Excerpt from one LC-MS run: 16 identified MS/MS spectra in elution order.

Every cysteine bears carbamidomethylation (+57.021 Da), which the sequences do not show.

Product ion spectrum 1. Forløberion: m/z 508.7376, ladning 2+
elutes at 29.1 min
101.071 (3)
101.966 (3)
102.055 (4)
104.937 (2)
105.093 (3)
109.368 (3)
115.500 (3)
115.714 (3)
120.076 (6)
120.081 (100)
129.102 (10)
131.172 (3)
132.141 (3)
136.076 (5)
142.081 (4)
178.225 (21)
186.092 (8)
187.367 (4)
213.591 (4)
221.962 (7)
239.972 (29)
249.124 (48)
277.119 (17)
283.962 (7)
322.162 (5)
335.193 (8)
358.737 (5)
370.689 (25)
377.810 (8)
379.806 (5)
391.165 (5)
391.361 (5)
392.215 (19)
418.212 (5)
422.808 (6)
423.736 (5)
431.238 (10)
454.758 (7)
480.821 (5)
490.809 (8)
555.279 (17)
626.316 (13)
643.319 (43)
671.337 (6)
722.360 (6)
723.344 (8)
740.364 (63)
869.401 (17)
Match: FENAYGTSK
Confidence: confident, 99%
Not ruled out: nothing close
Fragment matches: 335.193 [y3 +TSK], 392.215 [y4 +G], 555.279 [y5 +Y], 626.316 [y6 +A], 740.364 [y7 +N], 869.401 [y8 +E], 277.119 [b2 +FE], 391.165 [b3 +N], 129.102 [y1-H2O], 249.124 [a2], 102.055 [E immonium], 120.081 [F immonium], 136.076 [Y immonium]

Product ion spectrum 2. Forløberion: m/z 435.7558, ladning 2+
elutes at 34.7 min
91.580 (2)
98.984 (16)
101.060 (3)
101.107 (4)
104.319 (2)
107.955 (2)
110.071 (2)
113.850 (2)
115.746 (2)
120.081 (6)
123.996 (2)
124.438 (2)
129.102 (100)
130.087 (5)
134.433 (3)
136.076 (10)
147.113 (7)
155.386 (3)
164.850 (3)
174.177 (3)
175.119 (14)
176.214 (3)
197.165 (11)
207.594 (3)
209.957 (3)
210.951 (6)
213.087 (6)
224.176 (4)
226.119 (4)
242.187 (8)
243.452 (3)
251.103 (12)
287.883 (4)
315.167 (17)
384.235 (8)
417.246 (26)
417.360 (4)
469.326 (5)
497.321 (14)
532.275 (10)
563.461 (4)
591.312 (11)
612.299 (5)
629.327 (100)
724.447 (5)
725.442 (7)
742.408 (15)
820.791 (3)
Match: KLPDIER
Confidence: confident, 99%
Not ruled out: nothing close
Fragment matches: 175.119 [y1 +R], 417.246 [y3 +IE], 532.275 [y4 +D], 629.327 [y5 +P], 315.167 [y5++], 742.408 [y6 +L], 242.187 [b2 +KL], 612.299 [y5-NH3], 224.176 [b2-H2O], 101.107 [a1], 213.087 [internal PD]

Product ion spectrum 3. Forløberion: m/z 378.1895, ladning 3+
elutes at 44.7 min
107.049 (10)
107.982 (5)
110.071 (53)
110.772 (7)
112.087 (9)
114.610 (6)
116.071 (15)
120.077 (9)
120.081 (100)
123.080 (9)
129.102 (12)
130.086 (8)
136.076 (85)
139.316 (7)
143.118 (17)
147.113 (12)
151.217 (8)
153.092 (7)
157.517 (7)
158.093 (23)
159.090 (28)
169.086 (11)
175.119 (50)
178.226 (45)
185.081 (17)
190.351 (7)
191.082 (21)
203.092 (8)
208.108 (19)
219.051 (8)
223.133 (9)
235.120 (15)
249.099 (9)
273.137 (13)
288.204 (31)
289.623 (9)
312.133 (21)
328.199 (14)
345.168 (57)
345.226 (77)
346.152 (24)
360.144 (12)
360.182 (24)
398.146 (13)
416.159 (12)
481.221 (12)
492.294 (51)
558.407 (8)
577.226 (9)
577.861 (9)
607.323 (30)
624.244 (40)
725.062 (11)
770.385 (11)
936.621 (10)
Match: QPHYDFGLR
Confidence: confident, 99%
Not ruled out: nothing close
Fragment matches: 175.119 [y1 +R], 288.204 [y2 +L], 345.226 [y3 +G], 492.294 [y4 +F], 607.323 [y5 +D], 770.385 [y6 +Y], 158.093 [y1-NH3], 328.199 [y3-NH3], 208.108 [b2-H2O], 345.168 [b3-H2O], 346.152 [b3-NH3], 624.244 [b5-NH3], 312.133 [b5-H2O++], 235.120 [internal PH], 416.159 [internal HYD], 110.071 [H immonium], 112.087 [R-NH3 immonium], 120.081 [F immonium], 136.076 [Y immonium]

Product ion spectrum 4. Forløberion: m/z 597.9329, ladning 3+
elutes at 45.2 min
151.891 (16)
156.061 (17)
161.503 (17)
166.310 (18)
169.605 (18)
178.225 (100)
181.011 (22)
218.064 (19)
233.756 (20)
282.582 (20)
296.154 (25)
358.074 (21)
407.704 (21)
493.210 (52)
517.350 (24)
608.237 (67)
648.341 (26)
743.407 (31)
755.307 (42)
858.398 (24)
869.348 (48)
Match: KGDIFSSTSNFDGCEK
Confidence: probable, 90%
Not ruled out: nothing close
Fragment matches: 493.210 [y4], 608.237 [y5 +D], 755.307 [y6 +F], 869.348 [y7 +N], 648.341 [b6]

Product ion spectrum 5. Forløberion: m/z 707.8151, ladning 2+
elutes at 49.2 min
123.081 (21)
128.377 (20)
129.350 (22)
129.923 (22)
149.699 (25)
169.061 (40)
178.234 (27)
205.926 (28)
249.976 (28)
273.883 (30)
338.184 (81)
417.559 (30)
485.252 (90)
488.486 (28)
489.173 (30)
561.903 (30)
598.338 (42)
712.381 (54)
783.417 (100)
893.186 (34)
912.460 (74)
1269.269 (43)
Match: EGSNDEANIFYR
Confidence: confident, 99%
Not ruled out: nothing close
Fragment matches: 338.184 [y2 +YR], 485.252 [y3 +F], 598.338 [y4 +I], 712.381 [y5 +N], 783.417 [y6 +A], 912.460 [y7 +E], 169.061 [b2-H2O]

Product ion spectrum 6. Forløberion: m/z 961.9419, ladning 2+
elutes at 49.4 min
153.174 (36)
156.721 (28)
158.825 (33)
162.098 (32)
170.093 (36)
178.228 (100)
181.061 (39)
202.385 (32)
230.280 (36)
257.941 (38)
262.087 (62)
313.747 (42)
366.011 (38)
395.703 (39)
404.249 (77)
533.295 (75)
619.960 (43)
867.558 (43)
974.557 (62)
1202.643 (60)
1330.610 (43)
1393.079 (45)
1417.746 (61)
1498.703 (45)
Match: NM[Oxidation]DETNNNTNLIEGSLK
Confidence: probable, 90%
Not ruled out: nothing close
Fragment matches: 404.249 [y4], 533.295 [y5 +E], 974.557 [y9], 1202.643 [y11 +NN], 1417.746 [y13 +TN], 262.087 [b2 +NM[Oxidation]]

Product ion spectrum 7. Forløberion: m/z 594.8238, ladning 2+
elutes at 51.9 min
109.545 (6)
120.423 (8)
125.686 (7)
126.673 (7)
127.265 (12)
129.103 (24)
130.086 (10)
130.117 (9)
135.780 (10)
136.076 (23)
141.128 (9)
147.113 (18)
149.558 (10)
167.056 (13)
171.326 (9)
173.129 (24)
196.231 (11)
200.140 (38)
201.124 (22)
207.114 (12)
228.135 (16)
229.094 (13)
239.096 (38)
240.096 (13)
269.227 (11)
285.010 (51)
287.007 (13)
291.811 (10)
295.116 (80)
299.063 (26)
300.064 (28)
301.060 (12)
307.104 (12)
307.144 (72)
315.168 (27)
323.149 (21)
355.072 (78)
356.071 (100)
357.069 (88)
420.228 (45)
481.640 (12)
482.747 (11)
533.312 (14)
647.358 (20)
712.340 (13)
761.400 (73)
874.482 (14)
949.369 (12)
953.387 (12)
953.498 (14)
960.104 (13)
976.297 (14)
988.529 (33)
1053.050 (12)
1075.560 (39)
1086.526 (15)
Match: LSNINNILCK
Confidence: confident, 99%
Not ruled out: nothing close
Fragment matches: 147.113 [y1 +K], 307.144 [y2 +C], 420.228 [y3 +L], 533.312 [y4 +I], 647.358 [y5 +N], 761.400 [y6 +N], 874.482 [y7 +I], 988.529 [y8 +N], 1075.560 [y9 +S], 201.124 [b2 +LS], 315.168 [b3 +N], 129.103 [y1-H2O], 130.086 [y1-NH3], 173.129 [a2]

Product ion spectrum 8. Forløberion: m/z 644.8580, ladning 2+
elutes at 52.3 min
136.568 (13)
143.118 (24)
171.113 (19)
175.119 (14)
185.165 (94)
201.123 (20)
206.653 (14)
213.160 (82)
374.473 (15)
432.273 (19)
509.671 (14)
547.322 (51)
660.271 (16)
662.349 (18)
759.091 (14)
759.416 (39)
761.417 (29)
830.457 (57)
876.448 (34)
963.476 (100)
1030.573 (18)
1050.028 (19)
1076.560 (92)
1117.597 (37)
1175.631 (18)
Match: IVISDVDGTITR
Confidence: confident, 99%
Not ruled out: nothing close
Fragment matches: 175.119 [y1 +R], 547.322 [y5], 662.349 [y6 +D], 761.417 [y7 +V], 876.448 [y8 +D], 963.476 [y9 +S], 1076.560 [y10 +I], 1175.631 [y11 +V], 213.160 [b2 +IV], 185.165 [a2], 201.123 [internal IS]

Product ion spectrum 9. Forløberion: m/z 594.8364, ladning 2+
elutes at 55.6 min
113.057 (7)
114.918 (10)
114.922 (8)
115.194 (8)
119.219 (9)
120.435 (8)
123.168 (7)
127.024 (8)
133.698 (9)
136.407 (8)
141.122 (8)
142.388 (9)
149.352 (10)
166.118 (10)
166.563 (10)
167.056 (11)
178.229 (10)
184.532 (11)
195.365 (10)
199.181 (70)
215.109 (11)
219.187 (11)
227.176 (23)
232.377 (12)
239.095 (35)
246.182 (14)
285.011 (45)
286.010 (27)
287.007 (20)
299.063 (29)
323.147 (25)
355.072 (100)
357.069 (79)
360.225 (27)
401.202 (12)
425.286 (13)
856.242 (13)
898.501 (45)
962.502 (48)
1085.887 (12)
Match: ILNDM[Oxidation]LLNVK
Confidence: probable, 90%
Not ruled out: nothing close
Fragment matches: 246.182 [y2 +VK], 360.225 [y3 +N], 962.502 [y8], 227.176 [b2 +IL], 898.501 [y8-CH4SO], 199.181 [a2]

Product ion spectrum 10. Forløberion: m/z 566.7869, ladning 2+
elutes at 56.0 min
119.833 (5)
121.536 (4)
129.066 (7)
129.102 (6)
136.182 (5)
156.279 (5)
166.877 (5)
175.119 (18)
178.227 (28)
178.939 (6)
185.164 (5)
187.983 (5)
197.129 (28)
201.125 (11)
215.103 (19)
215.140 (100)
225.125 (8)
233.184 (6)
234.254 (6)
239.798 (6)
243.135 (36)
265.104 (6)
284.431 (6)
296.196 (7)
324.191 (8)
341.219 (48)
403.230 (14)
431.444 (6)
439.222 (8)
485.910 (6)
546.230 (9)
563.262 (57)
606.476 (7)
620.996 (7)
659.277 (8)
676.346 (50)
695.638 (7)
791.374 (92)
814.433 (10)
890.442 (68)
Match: EIVDICLDR
Confidence: confident, 99%
Not ruled out: nothing close
Fragment matches: 175.119 [y1 +R], 403.230 [y3 +LD], 563.262 [y4 +C], 676.346 [y5 +I], 791.374 [y6 +D], 890.442 [y7 +V], 243.135 [b2 +EI], 546.230 [y4-NH3], 225.125 [b2-H2O], 324.191 [b3-H2O], 439.222 [b4-H2O], 215.140 [a2], 215.103 [internal VD]

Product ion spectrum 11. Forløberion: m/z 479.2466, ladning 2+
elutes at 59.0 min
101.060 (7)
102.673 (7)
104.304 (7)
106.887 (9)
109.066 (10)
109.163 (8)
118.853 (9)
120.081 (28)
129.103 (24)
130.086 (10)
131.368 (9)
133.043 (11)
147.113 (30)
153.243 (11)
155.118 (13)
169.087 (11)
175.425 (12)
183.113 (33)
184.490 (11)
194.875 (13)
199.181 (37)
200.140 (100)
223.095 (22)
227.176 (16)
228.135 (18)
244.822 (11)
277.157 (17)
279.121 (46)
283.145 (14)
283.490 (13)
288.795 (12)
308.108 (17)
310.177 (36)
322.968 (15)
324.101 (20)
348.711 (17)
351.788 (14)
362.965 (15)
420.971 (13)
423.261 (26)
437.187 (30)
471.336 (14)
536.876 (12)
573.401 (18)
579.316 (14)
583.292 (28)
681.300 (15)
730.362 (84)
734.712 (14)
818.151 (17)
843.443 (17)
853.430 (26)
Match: NLFCLYK
Confidence: confident, 99%
Not ruled out: nothing close
Fragment matches: 147.113 [y1 +K], 310.177 [y2 +Y], 423.261 [y3 +L], 583.292 [y4 +C], 730.362 [y5 +F], 843.443 [y6 +L], 228.135 [b2 +NL], 129.103 [y1-H2O], 130.086 [y1-NH3], 200.140 [a2], 437.187 [internal CLY], 120.081 [F immonium], 133.043 [C(cam) immonium]

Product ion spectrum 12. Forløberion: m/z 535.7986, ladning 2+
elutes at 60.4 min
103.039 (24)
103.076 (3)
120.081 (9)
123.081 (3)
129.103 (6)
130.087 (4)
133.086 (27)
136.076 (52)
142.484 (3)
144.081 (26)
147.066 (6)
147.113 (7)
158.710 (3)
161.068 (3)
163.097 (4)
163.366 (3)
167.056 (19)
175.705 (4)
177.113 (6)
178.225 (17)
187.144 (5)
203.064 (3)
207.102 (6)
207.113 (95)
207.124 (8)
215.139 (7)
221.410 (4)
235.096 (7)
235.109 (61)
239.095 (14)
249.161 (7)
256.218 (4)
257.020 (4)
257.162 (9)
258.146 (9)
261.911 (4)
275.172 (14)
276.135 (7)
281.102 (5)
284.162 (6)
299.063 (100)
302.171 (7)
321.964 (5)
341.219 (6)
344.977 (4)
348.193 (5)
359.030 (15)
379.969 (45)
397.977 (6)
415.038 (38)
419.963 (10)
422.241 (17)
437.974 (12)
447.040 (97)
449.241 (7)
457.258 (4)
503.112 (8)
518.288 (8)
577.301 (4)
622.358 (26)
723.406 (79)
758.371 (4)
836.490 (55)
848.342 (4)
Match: AYITSLFQK
Confidence: confident, 99%
Not ruled out: nothing close
Fragment matches: 147.113 [y1 +K], 275.172 [y2 +Q], 422.241 [y3 +F], 622.358 [y5 +SL], 723.406 [y6 +T], 836.490 [y7 +I], 235.109 [b2 +AY], 348.193 [b3 +I], 449.241 [b4 +T], 129.103 [y1-H2O], 130.087 [y1-NH3], 257.162 [y2-H2O], 258.146 [y2-NH3], 207.113 [a2], 187.144 [internal IT-CO], 215.139 [internal IT], 276.135 [internal FQ], 284.162 [internal ITS-H2O], 302.171 [internal ITS], 120.081 [F immonium], 136.076 [Y immonium]

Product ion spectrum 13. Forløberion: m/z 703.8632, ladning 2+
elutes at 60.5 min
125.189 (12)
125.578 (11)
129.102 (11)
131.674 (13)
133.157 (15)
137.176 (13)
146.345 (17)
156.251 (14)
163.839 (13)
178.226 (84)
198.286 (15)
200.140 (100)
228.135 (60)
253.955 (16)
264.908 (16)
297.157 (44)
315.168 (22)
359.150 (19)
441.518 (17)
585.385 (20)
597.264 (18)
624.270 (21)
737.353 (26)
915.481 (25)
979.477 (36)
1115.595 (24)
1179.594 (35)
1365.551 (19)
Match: NISLLELDQM[Oxidation]SK
Confidence: probable, 90%
Not ruled out: nothing close
Fragment matches: 624.270 [y5], 737.353 [y6 +L], 979.477 [y8 +LE], 1179.594 [y10 +SL], 228.135 [b2 +NI], 315.168 [b3 +S], 129.102 [y1-H2O], 915.481 [y8-CH4SO], 1115.595 [y10-CH4SO], 297.157 [b3-H2O], 200.140 [a2]

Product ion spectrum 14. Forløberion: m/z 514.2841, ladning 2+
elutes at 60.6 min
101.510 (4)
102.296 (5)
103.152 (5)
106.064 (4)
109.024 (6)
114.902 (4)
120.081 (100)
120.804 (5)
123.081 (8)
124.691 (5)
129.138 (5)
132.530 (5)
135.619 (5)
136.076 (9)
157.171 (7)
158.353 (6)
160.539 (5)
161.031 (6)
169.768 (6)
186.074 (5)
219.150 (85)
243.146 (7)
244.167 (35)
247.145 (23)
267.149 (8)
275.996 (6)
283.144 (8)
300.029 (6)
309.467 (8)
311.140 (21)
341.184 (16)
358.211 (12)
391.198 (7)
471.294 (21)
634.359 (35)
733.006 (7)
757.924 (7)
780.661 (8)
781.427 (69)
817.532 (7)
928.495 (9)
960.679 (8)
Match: VFFYINPK
Confidence: confident, 99%
Not ruled out: nothing close
Fragment matches: 244.167 [y2 +PK], 358.211 [y3 +N], 471.294 [y4 +I], 634.359 [y5 +Y], 781.427 [y6 +F], 928.495 [y7 +F], 247.145 [b2 +VF], 341.184 [y3-NH3], 219.150 [a2], 283.144 [internal FY-CO], 311.140 [internal FY], 391.198 [internal YIN], 120.081 [F immonium], 136.076 [Y immonium]

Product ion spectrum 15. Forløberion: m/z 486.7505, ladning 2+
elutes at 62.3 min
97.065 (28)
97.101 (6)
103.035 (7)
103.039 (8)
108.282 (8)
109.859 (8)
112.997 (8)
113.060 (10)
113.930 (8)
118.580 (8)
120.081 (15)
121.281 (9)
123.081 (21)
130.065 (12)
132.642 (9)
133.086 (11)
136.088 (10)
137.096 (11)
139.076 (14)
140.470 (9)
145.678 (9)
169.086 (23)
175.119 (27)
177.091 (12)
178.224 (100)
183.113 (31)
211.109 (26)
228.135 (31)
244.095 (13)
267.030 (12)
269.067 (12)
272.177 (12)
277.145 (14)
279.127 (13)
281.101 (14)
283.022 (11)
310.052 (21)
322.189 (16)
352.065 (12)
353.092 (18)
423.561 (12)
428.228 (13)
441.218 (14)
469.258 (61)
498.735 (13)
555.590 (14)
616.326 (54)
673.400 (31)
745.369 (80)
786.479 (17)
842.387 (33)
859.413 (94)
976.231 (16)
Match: LNEFFFR
Confidence: confident, 99%
Not ruled out: nothing close
Fragment matches: 175.119 [y1 +R], 322.189 [y2 +F], 469.258 [y3 +F], 616.326 [y4 +F], 745.369 [y5 +E], 859.413 [y6 +N], 228.135 [b2 +LN], 842.387 [y6-NH3], 211.109 [b2-NH3], 120.081 [F immonium]

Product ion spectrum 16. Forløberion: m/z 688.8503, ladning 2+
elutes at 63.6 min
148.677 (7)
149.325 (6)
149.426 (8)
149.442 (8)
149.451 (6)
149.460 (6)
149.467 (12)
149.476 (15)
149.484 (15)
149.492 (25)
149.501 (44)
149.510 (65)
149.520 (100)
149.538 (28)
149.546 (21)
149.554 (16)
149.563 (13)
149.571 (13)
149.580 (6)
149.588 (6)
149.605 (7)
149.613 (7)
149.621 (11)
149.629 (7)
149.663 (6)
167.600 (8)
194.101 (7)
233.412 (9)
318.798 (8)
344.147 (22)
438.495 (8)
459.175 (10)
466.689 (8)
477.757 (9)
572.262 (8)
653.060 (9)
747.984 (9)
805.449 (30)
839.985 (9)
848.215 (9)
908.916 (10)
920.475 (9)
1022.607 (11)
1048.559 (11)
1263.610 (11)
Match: IDDLDPAIFETK
Confidence: probable, 90%
Not ruled out: nothing close
Fragment matches: 805.449 [y7], 920.475 [y8 +D], 1263.610 [y11 +DDL], 344.147 [b3 +IDD], 572.262 [b5 +LD]

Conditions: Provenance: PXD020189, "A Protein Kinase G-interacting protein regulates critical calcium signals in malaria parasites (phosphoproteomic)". This sample is of Plasmodium berghei ANKA origin. Sample conditions: strain: ANKA. The peptides come from proteins digested with trypsin. Recorded on Orbitrap Fusion Lumos.